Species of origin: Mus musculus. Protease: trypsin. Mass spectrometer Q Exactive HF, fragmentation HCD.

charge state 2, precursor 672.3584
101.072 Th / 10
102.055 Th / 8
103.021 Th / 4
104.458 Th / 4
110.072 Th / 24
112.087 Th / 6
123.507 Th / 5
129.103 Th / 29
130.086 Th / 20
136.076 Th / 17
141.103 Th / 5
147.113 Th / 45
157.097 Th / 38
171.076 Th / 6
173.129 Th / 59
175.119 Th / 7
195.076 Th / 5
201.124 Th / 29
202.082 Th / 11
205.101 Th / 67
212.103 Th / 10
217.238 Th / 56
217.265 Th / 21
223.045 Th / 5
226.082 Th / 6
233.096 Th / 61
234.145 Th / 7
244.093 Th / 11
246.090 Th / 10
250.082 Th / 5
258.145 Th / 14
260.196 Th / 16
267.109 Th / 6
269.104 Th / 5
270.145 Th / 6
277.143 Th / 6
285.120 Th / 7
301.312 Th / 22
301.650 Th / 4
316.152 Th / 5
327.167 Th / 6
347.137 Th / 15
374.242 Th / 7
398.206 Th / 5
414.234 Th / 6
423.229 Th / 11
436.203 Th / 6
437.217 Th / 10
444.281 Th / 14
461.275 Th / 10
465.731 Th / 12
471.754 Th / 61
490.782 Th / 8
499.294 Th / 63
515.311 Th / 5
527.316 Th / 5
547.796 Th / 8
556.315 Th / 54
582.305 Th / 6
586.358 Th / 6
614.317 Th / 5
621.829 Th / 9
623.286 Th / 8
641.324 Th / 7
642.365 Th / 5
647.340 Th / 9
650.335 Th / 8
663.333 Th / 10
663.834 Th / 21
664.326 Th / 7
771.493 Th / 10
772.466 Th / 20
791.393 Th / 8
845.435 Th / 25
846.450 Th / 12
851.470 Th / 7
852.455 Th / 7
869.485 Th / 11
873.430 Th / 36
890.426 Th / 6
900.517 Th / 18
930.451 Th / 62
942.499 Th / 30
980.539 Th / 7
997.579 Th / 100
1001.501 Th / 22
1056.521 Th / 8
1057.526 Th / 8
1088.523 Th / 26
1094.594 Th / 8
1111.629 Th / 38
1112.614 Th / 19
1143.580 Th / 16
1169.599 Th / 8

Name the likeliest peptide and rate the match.
1) TMNPEQARGVLK	0.99

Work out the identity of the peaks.
* 147.11 = y1
* 260.20 = y2
* 771.49 = y7
* 900.52 = y8
* 997.58 = y9
* 499.29 = y9 2+
* 1111.63 = y10
* 556.32 = y10 2+
* 621.83 = y11 2+
* 233.10 = b2
* 347.14 = b3
* 129.10 = y1-H2O
* 130.09 = y1-NH3
* 980.54 = y9-NH3
* 490.78 = y9-NH3 2+
* 1094.59 = y10-NH3
* 547.80 = y10-NH3 2+
* 205.10 = a2
* 663.83 = parent-NH3 2+
* 101.07 = Imm-Q
* 102.06 = Imm-E
* 112.09 = Imm-R-NH3

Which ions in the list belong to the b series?
b2 and b3.

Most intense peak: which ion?
The peak at m/z 997.579 comes from y9, that is, the last 9 residues (PEQARGVLK), charge 1+.

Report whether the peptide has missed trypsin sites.
It contains 1, located after R8.